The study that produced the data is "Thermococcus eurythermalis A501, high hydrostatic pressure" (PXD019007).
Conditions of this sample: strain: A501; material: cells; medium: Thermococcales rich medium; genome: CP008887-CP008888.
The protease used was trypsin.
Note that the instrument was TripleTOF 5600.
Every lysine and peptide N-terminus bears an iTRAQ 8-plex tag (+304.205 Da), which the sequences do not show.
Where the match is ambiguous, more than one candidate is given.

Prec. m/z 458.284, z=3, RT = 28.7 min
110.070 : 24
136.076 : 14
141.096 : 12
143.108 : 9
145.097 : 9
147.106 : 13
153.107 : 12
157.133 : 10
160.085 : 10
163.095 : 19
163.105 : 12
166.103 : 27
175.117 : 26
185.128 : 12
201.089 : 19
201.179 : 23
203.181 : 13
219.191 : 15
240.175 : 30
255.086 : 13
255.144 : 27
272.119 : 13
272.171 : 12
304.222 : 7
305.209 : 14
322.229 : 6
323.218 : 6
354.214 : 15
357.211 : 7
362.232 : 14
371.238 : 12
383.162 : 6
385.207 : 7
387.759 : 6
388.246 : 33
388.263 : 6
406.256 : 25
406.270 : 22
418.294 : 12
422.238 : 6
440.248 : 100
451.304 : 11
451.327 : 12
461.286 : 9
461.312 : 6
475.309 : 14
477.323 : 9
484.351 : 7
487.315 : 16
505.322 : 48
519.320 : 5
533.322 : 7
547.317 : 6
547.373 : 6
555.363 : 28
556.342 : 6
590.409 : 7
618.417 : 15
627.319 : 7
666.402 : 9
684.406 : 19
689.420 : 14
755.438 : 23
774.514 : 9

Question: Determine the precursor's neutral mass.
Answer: 1371.830 Da, obtained as 3 × (m/z − 1.00728).

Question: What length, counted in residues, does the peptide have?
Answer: Peptide length = 10 residues.

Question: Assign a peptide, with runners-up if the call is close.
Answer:
- TVIAEAIVPR (99%)

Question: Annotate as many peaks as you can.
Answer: b2 at 505.322 | y5 at 555.363 | y2-NH3 at 255.144 | y1 at 175.117 | b1 at 406.256 | y7 at 755.438 | y6 at 684.406 | b2-H2O at 487.315 | y3-NH3 at 354.214 | b3 at 618.417 | tag ion at 305.209 | y3 at 371.238 | y2 at 272.171 | y6-H2O at 666.402 | int(IAEA) at 385.207 | a3 at 590.409

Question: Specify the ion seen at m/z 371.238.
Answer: m/z 371.238 corresponds to y3, i.e. the last 3 residues (VPR), charge 1+.

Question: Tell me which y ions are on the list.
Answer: y1, y2, y3, y5, y6 and y7.